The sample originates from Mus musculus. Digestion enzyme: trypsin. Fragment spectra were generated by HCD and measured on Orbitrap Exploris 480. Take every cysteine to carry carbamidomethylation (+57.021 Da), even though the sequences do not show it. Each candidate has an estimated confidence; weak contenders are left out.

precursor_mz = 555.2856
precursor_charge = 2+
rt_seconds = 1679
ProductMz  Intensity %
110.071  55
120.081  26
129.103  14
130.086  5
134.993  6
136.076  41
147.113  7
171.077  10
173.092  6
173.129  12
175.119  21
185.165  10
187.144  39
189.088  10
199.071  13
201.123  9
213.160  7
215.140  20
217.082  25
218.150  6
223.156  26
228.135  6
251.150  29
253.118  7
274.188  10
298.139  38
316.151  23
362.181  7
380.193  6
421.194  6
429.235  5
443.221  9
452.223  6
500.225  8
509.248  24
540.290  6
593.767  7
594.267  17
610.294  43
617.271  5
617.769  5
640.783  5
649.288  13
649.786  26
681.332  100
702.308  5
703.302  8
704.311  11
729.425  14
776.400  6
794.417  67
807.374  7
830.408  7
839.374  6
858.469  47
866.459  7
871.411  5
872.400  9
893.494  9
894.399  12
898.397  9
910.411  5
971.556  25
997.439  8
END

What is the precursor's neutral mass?
The calculation (m/z − 1.00728) × 2 returns 1108.557 Da.

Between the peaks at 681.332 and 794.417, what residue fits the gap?
Gap: 113.085 | Match: leucine or isoleucine (L/I) | Residue mass: 113.084

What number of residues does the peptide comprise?
The peptide has 11 residues.

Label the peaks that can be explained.
175.119 → y1 +R
452.223 → y4 +GYG
509.248 → y5 +G
610.294 → y6 +T
681.332 → y7 +A
794.417 → y8 +I
217.082 → b2 +N(deam)T
316.151 → b3 +V
429.235 → b4 +I
776.400 → y8-H2O
199.071 → b2-H2O
298.139 → b3-H2O
189.088 → a2
173.092 → int AT
173.129 → int TV-CO
185.165 → int VI-CO
201.123 → int TV
213.160 → int VI
136.076 → immonium Y

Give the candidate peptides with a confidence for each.
1) N(deam)TVIATGGYGR (98%)

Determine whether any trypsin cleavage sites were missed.
Count: 0.

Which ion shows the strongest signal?
mz=681.332; ion=y7; description=the last 7 residues (ATGGYGR), charge 1+

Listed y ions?
y1, y4, y5, y6, y7 and y8.